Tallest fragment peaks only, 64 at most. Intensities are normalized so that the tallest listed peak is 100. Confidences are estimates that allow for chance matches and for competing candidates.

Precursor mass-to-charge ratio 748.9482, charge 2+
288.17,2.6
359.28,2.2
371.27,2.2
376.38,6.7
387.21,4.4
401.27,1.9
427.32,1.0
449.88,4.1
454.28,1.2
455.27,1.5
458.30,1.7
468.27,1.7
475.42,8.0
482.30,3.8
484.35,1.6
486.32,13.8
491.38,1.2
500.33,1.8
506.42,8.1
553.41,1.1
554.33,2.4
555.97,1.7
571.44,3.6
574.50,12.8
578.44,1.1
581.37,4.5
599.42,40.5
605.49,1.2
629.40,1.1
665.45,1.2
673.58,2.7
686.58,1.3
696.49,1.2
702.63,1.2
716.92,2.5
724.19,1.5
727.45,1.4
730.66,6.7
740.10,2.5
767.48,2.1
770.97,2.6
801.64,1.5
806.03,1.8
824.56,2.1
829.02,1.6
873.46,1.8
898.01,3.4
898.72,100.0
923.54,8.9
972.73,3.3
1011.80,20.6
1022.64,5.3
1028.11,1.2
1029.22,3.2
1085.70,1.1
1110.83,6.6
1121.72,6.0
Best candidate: DGDVVLPAGVVVK[TMT6plex], firm, 99%
Formula: C65[13C]4H118N15[15N]O20 | Mass error: +0.4 ppm | Explained intensity: 82% | Backbone bonds with an ion: 10 of 12 | Protein match: Smad nuclear-interacting protein 1 (SNIP1, Q8TAD8) | Protein's organism: Homo sapiens | Precursor neutral mass: 1495.882 Da | Order not fixed by the main ion series: D1-D3
Annotated peaks: 288.17 (b3), 376.38 (y1), 387.21 (b4), 449.88 (y7++), 475.42 (y2), 486.32 (b5), 506.42 (y8++), 571.44 (a6), 574.50 (y3), 581.37 (b6-H2O), 599.42 (b6), 673.58 (y4), 696.49 (b7), 730.66 (y5), 740.10 (precursor-H2O++), 767.48 (b8), 824.56 (b9), 898.72 (y7), 923.54 (b10), 1011.80 (y8), 1022.64 (b11), 1110.83 (y9), 1121.72 (b12)

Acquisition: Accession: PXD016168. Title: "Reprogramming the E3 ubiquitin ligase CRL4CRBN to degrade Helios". Species of origin: Homo sapiens. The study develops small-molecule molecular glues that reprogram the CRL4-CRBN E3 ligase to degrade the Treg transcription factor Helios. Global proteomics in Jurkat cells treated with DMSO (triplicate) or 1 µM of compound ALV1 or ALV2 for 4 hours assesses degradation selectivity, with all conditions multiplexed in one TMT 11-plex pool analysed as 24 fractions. Experimental condition: run type: fraction series; strain: Jurkat; material: cells; health: T-cell acute lymphoblastic leukemia cell line; time: 4 hours; tmt channels: vehicle (DMSO) x3, ALV1 1 µM, ALV2 1 µM; fraction: 14. Digestion of the proteins employed trypsin. Mass spectrometer: Orbitrap Fusion Lumos. Fragmentation method: CID. Fragment masses are of low resolution, good to about 0.5 m/z.